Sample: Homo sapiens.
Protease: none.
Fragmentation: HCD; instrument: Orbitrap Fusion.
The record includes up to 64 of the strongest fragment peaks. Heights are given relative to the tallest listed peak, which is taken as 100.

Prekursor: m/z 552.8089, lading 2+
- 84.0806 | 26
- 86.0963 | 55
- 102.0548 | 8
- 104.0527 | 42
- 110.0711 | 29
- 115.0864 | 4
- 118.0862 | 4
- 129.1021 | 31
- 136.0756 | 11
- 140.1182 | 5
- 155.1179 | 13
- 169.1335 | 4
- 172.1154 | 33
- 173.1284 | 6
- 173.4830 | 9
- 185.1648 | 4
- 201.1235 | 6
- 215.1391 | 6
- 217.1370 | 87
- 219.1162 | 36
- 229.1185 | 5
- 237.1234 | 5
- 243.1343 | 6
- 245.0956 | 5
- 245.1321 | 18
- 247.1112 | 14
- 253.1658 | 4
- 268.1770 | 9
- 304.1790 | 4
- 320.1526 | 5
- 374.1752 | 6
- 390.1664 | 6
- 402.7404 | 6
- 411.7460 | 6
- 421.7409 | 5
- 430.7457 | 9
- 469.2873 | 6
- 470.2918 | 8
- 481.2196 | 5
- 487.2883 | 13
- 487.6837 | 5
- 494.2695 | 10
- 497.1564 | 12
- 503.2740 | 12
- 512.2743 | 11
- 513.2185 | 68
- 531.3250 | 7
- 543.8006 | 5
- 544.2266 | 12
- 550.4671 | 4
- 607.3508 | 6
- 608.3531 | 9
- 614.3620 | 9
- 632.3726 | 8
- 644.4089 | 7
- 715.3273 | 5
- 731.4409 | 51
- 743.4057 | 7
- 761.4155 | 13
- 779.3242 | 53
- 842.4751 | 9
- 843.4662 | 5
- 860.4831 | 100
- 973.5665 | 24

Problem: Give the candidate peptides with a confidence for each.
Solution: MLESIRKEV
Reliability: 99%

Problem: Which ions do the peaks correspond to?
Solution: 118.0862 y1 | 531.3250 y4 | 644.4089 y5 | 731.4409 y6 | 860.4831 y7 | 430.7457 y7 2+ | 973.5665 y8 | 487.2883 y8 2+ | 245.1321 b2 | 374.1752 b3 | 494.2695 b8 2+ | 229.1185 y2-H2O | 842.4751 y7-H2O | 421.7409 y7-H2O 2+ | 217.1370 a2 | 543.8006 prec-H2O 2+ | 173.1284 internal SI-CO | 201.1235 internal SI | 215.1391 internal LE-CO | 243.1343 internal LE | 84.0806 imm K-NH3 | 86.0963 imm L/I | 102.0548 imm E | 104.0527 imm M

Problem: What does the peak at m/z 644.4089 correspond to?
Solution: m/z 644.4089 corresponds to y5, i.e. the last 5 residues (IRKEV), charge 1+.

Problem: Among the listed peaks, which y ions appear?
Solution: y1, y4, y5, y6, y7 and y8.